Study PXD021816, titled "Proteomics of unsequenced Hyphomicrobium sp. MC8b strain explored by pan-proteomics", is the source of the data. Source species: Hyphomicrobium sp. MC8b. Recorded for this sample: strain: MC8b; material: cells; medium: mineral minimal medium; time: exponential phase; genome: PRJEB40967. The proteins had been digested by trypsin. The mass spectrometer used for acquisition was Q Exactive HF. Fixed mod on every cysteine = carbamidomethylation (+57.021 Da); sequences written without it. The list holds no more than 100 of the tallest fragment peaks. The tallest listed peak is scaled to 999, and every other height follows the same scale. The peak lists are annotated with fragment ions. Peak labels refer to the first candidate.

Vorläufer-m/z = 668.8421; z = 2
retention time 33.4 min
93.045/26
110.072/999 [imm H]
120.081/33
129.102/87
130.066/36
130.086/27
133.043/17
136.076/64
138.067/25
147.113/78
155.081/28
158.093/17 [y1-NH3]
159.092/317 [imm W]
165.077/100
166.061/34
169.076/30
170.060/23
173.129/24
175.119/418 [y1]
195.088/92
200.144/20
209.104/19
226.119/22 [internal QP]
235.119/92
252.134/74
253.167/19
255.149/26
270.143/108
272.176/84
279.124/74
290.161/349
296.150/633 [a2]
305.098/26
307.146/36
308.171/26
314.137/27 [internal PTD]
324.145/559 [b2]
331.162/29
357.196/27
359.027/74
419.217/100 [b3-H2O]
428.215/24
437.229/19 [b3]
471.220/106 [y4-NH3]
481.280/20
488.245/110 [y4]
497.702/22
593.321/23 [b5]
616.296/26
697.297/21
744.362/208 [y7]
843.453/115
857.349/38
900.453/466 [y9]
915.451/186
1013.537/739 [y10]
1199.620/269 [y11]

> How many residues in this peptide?
It contains 12 residues.

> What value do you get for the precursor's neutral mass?
First m/z − 1.00728, then × 2: 1335.670 Da.

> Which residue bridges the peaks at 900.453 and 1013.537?
The spacing of 113.084 matches leucine or isoleucine (L/I), whose residue mass is 113.084.

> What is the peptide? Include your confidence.
1) HWLGVGAQPTDR | 0.99

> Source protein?
Small ribosomal subunit protein bS16 (rpsP, N0BGU0, Hyphomicrobium denitrificans), residues 61 to 72.